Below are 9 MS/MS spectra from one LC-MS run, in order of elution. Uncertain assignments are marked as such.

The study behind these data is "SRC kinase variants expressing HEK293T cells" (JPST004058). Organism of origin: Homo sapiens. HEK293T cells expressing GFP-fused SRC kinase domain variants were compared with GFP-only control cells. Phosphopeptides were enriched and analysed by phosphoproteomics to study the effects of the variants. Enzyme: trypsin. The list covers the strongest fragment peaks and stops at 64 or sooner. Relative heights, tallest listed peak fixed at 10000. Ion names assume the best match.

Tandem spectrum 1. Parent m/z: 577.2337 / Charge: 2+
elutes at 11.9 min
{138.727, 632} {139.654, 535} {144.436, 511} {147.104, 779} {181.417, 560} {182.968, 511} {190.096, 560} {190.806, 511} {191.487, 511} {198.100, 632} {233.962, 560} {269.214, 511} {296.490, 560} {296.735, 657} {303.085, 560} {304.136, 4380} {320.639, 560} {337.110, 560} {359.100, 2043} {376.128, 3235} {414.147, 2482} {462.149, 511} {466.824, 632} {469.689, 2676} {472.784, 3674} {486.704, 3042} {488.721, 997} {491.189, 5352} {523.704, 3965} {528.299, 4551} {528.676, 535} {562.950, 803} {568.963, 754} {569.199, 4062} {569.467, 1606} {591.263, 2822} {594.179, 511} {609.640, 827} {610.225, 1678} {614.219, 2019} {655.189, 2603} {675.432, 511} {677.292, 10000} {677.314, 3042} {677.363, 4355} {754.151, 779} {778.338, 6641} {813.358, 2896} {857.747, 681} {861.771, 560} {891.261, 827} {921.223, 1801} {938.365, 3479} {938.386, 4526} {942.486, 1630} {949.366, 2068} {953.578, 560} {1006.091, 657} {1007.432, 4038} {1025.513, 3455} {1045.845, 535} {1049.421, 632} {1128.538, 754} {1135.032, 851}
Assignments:
b3-NH3: 359.100
b3: 376.128
y7^2: 469.689
y3: 491.189
y5: 677.292
y6: 778.338
y7: 938.365
Interpretation: NTC(cam)TSVY(ph)TK
Match confidence: 99%
From protein: DNA-dependent protein kinase catalytic subunit (PRKDC, P78527)
Protein positions: 109-117
Order not shown by the fragments: N1-T2, S5-V6, Y7-K9

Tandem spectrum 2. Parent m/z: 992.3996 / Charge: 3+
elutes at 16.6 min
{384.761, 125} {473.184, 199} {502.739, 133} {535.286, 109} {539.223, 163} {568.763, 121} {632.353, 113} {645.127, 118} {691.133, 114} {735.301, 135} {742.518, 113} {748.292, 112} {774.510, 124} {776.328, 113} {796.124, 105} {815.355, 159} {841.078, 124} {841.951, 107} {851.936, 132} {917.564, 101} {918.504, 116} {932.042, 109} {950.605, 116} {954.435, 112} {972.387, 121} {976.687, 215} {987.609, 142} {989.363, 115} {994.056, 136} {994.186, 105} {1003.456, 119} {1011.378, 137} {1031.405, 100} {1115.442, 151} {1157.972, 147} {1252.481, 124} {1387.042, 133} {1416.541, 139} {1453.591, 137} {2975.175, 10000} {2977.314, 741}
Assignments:
b5: 473.184
b8: 748.292
y15-H3PO4^2: 776.328
y9-H2O: 1011.378
b23-NH3^2: 1115.442
y22^2: 1157.972
y27-H2O^2: 1387.042
precursor: 2975.175
Interpretation: SPC(cam)AGSTSLSHSPGC(cam)SSTQGNGENS(ph)TEAK
Match confidence: 20%
Alternatives: SPC(cam)AGSTSLSHSPGC(cam)SSTQGNGENST(ph)EAK (prob. 10%); SPC(cam)AGSTSLSHS(ph)PGC(cam)SSTQGNGENSTEAK (prob. 10%)

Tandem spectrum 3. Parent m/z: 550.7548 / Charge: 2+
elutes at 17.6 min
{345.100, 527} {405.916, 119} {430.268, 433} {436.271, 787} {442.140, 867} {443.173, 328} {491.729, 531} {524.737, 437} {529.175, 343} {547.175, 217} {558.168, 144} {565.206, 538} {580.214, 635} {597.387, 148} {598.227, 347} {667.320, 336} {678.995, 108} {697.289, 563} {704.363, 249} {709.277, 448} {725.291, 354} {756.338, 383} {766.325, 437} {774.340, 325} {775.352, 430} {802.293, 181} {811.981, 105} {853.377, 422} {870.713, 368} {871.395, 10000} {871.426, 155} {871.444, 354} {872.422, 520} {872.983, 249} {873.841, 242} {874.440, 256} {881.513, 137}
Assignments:
y4: 430.268
internal PTY(ph): 442.140
internal PTY(ph)PSV: 725.291
y6-H2O: 756.338
y6: 774.340
y7-H2O: 853.377
y7: 871.395
Interpretation: TQPTY(ph)PSVK
Match confidence: 85%
From protein: NF-kappa-B-repressing factor (NKRF, O15226)
Protein positions: 412-420
Order not shown by the fragments: T1-Q2, T4-Y5, P6-K9

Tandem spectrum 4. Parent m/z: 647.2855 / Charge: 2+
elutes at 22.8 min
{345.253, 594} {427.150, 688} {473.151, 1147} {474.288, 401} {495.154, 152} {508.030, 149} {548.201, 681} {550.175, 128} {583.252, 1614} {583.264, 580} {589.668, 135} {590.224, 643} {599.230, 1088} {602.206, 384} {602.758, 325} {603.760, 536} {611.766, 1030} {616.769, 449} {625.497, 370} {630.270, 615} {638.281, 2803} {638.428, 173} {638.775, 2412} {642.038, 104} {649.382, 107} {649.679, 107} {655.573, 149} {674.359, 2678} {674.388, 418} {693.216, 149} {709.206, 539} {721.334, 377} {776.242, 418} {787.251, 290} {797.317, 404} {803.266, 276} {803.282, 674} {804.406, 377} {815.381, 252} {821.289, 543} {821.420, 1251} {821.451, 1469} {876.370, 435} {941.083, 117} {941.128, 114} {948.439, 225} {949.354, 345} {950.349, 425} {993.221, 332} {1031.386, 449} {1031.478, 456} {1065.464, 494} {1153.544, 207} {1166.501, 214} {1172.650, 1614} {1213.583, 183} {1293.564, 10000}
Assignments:
b4: 473.151
y9^2: 583.252
b5-H2O: 602.206
y10-H2O^2: 602.758
y10^2: 611.766
precursor-H2O^2: 638.281
precursor-NH3^2: 638.775
y6: 674.359
b7-H2O: 803.282
y7-NH3: 804.406
b7: 821.289
y7: 821.420
b8: 949.354
precursor: 1293.564
Interpretation: AGTY(ph)FSNQAVR
Match confidence: 98%
From protein: Protein RRP5 homolog (PDCD11, Q14690)
Protein positions: 318-328
Order not shown by the fragments: T3-Y4, S6-N7, A9-R11

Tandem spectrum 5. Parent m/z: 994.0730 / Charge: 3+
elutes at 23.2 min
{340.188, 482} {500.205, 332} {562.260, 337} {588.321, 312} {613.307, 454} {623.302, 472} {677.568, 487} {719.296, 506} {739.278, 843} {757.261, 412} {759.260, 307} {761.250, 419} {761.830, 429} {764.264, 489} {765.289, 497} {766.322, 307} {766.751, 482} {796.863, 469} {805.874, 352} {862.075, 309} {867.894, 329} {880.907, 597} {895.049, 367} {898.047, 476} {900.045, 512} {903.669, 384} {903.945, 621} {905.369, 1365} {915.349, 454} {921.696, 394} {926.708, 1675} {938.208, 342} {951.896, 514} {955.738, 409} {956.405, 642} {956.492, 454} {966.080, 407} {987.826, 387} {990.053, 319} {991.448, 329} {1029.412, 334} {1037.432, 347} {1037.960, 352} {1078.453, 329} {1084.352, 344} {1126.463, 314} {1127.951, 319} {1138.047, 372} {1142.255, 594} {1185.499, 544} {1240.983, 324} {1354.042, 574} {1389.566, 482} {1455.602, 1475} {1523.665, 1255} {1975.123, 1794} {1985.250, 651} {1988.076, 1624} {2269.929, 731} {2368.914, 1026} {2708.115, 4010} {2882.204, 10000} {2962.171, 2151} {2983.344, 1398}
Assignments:
b5: 500.205
y11^2: 623.302
y24^3: 926.708
y19-H3PO4^2: 1078.453
y21^2: 1240.983
y23^2: 1354.042
y24^2: 1389.566
y20-H3PO4: 2269.929
Interpretation: DSAPELNVS(ph)S(ph)SETEEDKEEAKPDGEK
Match confidence: 10%
Alternatives: DSAPELNVS(ph)SS(ph)ETEEDKEEAKPDGEK (prob. 10%); DSAPELNVS(ph)SSET(ph)EEDKEEAKPDGEK (prob. 10%); DSAPELNVSSS(ph)ET(ph)EEDKEEAKPDGEK (prob. 10%)

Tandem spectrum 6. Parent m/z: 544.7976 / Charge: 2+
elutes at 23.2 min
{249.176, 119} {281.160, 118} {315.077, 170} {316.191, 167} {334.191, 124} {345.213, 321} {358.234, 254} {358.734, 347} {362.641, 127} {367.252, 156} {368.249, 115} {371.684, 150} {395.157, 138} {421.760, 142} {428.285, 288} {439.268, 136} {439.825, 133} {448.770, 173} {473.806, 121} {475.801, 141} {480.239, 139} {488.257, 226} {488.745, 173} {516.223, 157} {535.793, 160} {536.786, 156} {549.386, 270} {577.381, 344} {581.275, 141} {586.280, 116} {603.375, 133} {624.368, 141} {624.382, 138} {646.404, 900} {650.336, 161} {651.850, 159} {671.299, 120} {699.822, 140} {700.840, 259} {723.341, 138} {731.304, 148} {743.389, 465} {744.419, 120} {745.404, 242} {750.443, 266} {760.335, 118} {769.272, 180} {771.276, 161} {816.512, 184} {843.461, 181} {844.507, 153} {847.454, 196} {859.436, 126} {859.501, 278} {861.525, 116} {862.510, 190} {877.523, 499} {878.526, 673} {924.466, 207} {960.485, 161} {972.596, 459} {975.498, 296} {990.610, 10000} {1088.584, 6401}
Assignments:
y3: 345.213
b3: 367.252
y8-H3PO4^2: 439.268
y8^2: 488.257
precursor-H2O^2: 535.793
a5: 549.386
b5: 577.381
y6-H3PO4: 624.368
b6-H3PO4: 646.404
b8-H3PO4: 844.507
y8-H3PO4: 877.523
b8-H2O: 924.466
y8: 975.498
precursor: 1088.584
Interpretation: IPRPLS(ph)PTK
Match confidence: 90%
Order not shown by the fragments: P2-R3, P4-L5, P7-K9

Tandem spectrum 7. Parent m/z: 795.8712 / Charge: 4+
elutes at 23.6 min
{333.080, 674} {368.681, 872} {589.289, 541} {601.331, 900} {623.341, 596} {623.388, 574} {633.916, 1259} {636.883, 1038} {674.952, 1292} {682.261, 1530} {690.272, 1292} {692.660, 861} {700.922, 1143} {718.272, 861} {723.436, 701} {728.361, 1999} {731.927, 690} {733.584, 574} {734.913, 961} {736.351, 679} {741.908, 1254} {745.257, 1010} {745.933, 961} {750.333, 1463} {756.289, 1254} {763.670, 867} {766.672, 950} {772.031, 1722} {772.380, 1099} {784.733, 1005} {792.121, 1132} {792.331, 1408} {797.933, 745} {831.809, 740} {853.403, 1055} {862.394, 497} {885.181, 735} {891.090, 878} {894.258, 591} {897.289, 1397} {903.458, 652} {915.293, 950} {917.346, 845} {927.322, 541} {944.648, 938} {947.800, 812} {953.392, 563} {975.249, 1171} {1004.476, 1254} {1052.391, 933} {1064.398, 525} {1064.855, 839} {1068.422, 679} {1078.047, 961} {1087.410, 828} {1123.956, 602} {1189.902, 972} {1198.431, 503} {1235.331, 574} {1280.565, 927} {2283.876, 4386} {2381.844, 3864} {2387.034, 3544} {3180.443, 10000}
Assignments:
b6^2: 368.681
y5: 589.289
b6: 736.351
b14^2: 903.458
Interpretation: FSNMKQWNVNWEIKMVT(ph)VEFADEVR
Match confidence: 45%
Alternatives: FS(ph)NMKQWNVNWEIKMVTVEFADEVR (prob. 15%)

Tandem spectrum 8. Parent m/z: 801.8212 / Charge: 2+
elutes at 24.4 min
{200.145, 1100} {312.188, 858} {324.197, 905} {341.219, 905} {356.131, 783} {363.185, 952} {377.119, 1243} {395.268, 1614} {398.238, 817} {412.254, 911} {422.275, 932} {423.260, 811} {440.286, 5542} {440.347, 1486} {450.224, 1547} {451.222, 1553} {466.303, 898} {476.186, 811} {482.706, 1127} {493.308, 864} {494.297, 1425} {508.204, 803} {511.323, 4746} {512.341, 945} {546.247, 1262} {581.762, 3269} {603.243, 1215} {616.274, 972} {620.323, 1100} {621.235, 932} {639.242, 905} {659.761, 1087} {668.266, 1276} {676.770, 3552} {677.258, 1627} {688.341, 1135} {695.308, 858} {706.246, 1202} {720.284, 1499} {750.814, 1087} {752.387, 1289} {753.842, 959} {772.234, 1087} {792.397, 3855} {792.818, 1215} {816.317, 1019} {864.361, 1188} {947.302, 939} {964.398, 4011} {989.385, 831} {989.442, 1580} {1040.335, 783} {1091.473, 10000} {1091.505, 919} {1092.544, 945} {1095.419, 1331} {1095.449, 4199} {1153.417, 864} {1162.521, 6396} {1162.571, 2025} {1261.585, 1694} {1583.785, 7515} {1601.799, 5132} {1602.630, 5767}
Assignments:
y3: 363.185
y4: 450.224
y8^2: 482.706
b4: 508.204
y10-H2O^2: 603.243
y6: 620.323
b5-H2O: 621.235
b5: 639.242
y11-NH3^2: 668.266
y11^2: 676.770
y12^2: 720.284
precursor-H2O^2: 792.818
y8: 964.398
b8: 1040.335
y9: 1095.449
b9: 1153.417
precursor: 1602.630
Interpretation: YSEQMTY(ph)GISSEK
Match confidence: 99%
From protein: Inhibitor of nuclear factor kappa-B kinase subunit alpha (CHUK, O15111)
Protein positions: 494-506
Order not shown by the fragments: E3-Q4, T6-Y7, S11-K13

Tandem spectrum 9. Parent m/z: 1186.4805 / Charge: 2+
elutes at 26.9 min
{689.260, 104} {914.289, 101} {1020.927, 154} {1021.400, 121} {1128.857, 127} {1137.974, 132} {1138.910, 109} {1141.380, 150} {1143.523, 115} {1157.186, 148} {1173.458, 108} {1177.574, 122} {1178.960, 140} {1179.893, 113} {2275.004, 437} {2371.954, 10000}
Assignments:
b6: 689.260
y17^2: 1020.927
b10: 1141.380
precursor: 2371.954
Interpretation: DTDVEEGS(ph)EVEDERPAWNSK
Match confidence: 30%
Alternatives: DTDVEEGSEVEDERPAWNS(ph)K (prob. 25%)